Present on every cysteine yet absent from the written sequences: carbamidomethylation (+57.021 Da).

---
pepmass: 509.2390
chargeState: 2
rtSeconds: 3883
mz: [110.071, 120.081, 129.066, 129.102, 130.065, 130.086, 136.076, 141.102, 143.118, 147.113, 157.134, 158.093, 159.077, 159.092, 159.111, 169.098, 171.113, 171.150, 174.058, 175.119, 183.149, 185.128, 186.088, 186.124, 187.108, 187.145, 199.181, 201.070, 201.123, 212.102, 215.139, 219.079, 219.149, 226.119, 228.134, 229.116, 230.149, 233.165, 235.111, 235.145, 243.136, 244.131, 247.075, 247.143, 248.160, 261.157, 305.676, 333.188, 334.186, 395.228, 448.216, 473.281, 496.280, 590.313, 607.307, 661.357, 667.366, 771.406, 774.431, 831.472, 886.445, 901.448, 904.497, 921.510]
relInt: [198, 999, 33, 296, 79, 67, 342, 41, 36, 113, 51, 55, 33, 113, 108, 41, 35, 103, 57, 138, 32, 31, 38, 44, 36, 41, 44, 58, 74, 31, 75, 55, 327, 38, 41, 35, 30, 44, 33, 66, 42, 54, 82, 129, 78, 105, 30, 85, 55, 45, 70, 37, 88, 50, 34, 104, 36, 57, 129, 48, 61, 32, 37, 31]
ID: MDFQTFTK - secure, 99%
Modifications: none; Chemical formula: C46H68N10O14S; Precursor mass error: -0.3 ppm; Matched intensity: 36%; From protein: Carboxymuconolactone decarboxylase-like domain-containing protein (Rmet_3440, Q1LHR4); Species: Cupriavidus metallidurans
Identified fragments: 120.081 immonium F, 129.102 y1-H2O, 130.086 y1-NH3, 147.113 y1, 219.079 a2, 230.149 y2-H2O, 247.075 b2, 248.160 y2, 395.228 y3, 496.280 y4, 607.307 y5-NH3, 771.406 y6, 886.445 y7

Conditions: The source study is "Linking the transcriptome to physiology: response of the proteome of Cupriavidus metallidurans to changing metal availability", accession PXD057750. Sample: Cupriavidus metallidurans CH34. The sample: medium: Tris-buffered mineral salt medium with sodium gluconate. The protease here was trypsin. MS/MS on Orbitrap Exploris 480, fragmentation by HCD.